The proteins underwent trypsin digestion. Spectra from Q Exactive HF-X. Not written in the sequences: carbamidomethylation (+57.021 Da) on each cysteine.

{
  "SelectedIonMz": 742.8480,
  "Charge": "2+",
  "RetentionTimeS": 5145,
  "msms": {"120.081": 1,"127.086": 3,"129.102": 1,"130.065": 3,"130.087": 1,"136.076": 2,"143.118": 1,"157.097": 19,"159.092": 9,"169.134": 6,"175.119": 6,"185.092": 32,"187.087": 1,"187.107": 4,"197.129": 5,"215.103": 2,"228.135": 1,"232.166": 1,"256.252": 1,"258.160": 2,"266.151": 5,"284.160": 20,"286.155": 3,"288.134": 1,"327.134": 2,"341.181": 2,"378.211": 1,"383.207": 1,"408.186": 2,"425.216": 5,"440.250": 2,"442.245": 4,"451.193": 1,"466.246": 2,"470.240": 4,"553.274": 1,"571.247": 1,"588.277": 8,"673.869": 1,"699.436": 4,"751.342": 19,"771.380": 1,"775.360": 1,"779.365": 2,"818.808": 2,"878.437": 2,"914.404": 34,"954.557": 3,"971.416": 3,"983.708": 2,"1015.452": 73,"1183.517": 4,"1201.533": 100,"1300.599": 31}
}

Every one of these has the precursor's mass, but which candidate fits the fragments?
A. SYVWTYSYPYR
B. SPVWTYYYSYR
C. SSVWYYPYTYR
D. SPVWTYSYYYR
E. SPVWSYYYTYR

Final answer: B, SPVWTYYYSYR. Matched b and y ion counts: 1 for A, 11 for B, 1 for C, 9 for D and 7 for E.

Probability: 99%
Fragment annotation: y8+ 1201.53; y7+ 1015.45; y6+ 914.40; b2+ 185.09; y9+ 1300.60; b3+ 284.16; a2+ 157.10; y5+ 751.34; imm(W) 159.09; y4+ 588.28; int. PV-CO 169.13; y1+ 175.12; b3-H2O+ 266.15; int. PV 197.13; y3+ 425.22; a4+ 442.25; b4+ 470.24; y8-H2O+ 1183.52; int. VW 286.16; y3-NH3+ 408.19; int. VW-CO 258.16; imm(Y) 136.08; int. YY 327.13; y4-NH3+ 571.25; b5-H2O+ 553.27; int. PVW 383.21; int. WT 288.13